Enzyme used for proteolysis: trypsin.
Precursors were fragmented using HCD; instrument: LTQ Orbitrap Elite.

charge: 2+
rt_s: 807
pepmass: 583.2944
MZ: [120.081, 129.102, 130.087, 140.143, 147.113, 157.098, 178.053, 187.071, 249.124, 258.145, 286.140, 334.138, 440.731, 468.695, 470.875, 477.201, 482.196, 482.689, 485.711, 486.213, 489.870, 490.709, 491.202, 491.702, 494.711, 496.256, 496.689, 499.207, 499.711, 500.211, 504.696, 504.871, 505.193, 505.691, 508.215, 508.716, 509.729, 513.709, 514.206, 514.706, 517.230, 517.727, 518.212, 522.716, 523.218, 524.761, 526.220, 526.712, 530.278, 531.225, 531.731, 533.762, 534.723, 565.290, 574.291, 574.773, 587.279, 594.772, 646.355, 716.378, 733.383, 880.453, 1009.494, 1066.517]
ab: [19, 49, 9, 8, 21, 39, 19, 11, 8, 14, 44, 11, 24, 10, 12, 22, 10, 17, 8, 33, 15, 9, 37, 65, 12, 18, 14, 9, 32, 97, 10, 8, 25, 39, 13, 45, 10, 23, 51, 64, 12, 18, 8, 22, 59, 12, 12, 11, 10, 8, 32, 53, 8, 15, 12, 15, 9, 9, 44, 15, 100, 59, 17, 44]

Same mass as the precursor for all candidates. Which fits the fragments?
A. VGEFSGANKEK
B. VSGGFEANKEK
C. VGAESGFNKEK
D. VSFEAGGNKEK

Pick A, VGEFSGANKEK.

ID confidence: 0.99
Identified fragments:
ion	m/z
imm F	120.081
a2+	129.102
y1-NH3+	130.087
y1+	147.113
b2+	157.098
a3+	258.145
b3+	286.140
GEF internal	334.138
y8++	440.731
y10-H2O++	524.761
y10++	533.762
precursor-H2O++	574.291
y6+	646.355
y7+	733.383
y8+	880.453
y9+	1009.494
y10+	1066.517